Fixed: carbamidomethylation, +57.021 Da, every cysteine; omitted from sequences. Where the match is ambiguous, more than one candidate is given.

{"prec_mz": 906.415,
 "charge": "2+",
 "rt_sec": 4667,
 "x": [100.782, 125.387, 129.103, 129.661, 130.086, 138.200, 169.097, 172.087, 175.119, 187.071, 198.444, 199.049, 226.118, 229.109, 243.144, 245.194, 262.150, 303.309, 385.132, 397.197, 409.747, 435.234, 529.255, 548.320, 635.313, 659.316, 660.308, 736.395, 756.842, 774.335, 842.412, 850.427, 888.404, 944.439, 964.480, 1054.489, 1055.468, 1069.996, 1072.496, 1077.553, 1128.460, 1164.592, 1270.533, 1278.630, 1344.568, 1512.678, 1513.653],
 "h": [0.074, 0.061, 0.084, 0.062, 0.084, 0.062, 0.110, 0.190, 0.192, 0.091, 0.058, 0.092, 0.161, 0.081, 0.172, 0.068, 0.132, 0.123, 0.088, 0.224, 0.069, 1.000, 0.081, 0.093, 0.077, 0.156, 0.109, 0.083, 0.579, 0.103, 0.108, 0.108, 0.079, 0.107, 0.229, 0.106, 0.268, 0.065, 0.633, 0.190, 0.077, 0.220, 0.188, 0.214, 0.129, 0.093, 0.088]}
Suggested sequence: EGESMNSLNNTSIPYR, 0.99
Modifications: none | Cleavages seen: 10 of 15 | Neutral mass: 1810.815 Da
Ion assignments:
- y3, 435.234
- y8, 964.480
- y10, 1164.592
- y11, 1278.630
- y1, 175.119
- y9, 1077.553
- y7, 850.427
- y4, 548.320
- b2, 187.071
- b4-H2O, 385.132
- y6, 736.395

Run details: The protease used was trypsin. Fragmentation technique: HCD.